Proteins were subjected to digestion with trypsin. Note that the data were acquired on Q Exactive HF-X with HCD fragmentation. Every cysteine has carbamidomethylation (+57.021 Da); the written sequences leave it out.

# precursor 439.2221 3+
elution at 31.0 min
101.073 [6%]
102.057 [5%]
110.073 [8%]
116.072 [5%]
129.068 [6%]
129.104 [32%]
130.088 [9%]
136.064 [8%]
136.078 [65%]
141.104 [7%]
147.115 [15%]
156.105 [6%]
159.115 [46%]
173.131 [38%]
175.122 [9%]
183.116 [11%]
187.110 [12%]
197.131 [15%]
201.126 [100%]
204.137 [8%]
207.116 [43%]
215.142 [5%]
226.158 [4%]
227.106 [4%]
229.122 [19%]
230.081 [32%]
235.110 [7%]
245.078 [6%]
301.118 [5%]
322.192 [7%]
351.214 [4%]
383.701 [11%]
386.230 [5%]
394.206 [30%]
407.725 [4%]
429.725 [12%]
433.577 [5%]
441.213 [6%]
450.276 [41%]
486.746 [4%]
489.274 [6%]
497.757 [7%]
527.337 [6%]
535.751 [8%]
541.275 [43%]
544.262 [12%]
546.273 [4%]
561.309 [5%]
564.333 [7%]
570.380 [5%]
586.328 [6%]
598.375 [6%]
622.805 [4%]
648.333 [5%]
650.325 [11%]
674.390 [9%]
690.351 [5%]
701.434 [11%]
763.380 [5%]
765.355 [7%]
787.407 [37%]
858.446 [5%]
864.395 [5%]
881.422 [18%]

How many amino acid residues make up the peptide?
Number of residues: 11.

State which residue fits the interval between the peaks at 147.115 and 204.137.
The step is 57.022; glycine (G) has residue mass 57.021 and matches it.

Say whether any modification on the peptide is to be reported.
Negative.

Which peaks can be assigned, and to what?
- Imm-Q, 101.07
- y1-H2O, 129.10
- y1-NH3, 130.09
- Imm-Y, 136.08
- y1, 147.12
- y2-NH3, 187.11
- y2, 204.14
- a2, 207.12
- b2, 235.11
- y6++, 383.70
- y7++, 441.21
- y8++, 497.76
- y9++, 541.28
- y10++, 622.81
- y7-NH3, 864.40
- y7, 881.42

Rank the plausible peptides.
AYSIDDRYQGK
Assignment confidence: secure